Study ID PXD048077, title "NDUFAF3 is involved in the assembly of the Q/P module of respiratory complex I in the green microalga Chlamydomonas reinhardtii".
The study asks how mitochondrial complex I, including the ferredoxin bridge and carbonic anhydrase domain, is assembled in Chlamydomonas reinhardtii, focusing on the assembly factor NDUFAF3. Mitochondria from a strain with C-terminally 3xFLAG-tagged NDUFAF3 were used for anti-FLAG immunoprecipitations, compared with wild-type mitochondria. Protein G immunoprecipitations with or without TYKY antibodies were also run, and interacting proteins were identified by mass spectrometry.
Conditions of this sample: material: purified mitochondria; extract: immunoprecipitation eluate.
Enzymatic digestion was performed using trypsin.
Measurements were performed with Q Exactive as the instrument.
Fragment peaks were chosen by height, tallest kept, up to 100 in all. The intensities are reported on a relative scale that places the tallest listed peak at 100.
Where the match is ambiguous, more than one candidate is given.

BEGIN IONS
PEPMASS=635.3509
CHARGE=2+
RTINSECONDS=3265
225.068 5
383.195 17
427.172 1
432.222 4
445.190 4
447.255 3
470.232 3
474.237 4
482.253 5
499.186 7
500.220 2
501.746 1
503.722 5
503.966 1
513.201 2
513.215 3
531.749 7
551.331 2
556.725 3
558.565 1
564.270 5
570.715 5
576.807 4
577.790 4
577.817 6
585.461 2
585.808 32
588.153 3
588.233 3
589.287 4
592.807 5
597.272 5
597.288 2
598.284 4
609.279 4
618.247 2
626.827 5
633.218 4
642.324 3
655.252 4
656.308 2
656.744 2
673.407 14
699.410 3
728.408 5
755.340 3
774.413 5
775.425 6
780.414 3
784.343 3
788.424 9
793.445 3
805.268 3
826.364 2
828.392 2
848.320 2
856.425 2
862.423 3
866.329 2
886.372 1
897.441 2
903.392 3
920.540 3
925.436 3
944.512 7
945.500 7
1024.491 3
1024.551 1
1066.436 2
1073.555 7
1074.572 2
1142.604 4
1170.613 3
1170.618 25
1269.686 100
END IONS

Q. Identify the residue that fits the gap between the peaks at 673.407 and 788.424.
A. Delta = 115.017; match: aspartate (D) (residue mass 115.027).

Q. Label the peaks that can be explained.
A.
673.407  y6
788.424  y7
944.512  y9
1073.555  y10
1170.613  y11
585.808  y11 2+
383.195  b4
482.253  b5
597.288  b6
925.436  b9
1024.491  b10
576.807  y11-H2O 2+
897.441  a9
626.827  precursor-NH3 2+

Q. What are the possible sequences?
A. VPEGVDWAAVVK
P(correct): 99%
Other candidates: none close